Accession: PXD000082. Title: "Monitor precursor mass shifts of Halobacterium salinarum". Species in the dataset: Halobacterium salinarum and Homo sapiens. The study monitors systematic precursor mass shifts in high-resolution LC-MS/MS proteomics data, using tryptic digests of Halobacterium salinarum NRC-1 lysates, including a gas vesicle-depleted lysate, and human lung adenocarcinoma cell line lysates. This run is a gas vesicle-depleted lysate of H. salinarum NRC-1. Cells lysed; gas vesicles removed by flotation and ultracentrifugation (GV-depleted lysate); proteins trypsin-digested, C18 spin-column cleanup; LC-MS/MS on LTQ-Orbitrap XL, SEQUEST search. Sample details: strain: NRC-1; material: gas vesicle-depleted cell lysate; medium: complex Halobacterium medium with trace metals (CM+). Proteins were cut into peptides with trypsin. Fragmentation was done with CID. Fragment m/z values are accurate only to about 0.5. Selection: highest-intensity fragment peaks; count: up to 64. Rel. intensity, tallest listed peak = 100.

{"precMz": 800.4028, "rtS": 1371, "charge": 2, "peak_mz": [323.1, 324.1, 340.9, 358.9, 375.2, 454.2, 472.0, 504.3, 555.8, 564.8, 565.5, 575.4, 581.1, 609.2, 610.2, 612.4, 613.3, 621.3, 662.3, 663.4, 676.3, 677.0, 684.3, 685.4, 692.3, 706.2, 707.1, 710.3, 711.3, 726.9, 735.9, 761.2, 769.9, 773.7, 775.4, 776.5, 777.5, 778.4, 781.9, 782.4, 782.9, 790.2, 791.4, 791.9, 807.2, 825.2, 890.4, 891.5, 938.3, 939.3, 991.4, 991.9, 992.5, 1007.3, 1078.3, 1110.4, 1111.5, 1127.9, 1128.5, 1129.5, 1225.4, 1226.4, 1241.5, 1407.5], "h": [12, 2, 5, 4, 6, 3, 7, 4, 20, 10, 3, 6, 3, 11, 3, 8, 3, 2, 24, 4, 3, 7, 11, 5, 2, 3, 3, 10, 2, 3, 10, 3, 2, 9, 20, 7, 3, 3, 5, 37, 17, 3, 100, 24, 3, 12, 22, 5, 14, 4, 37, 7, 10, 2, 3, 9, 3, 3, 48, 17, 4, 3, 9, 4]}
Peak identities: b3 = 358.9; y3 = 375.2; b4-H2O = 454.2; b4 = 472.0; y4 = 504.3; y10-H2O^2+ = 555.8; y10^2+ = 564.8; b5 = 609.2; b5 isotope = 610.2; y11-H2O^2+ = 612.4; y11^2+ = 621.3; y6 = 662.3; y6 isotope = 663.4; b6-H2O = 692.3; b6 = 710.3; b6 isotope = 711.3; y13^2+ = 735.9; y7 = 775.4; y7 isotope = 776.5; prec-H2O^2+ = 791.4; b7-H2O = 807.2; b7 = 825.2; y8 = 890.4; y8 isotope = 891.5; b8 = 938.3; b8 isotope = 939.3; y9 = 991.4; b9-H2O = 1007.3; b10-H2O = 1078.3; y10-H2O = 1110.4; y10 = 1128.5; y10 isotope = 1129.5; b11 = 1225.4; b11 isotope = 1226.4; y11 = 1241.5
Rank 1: [Acetyl]-STQLHTDISAETVR (prob. 0.99)
Monoisotopic mass: 1598.7900 Da; Error: +0.6 ppm; Share of listed intensity explained: 69%; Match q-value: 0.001; Protein match: SufB domain protein (sufB2, Q9HRV5); Order not shown by the fragments: T2-Q3, S9-A10, T12-R14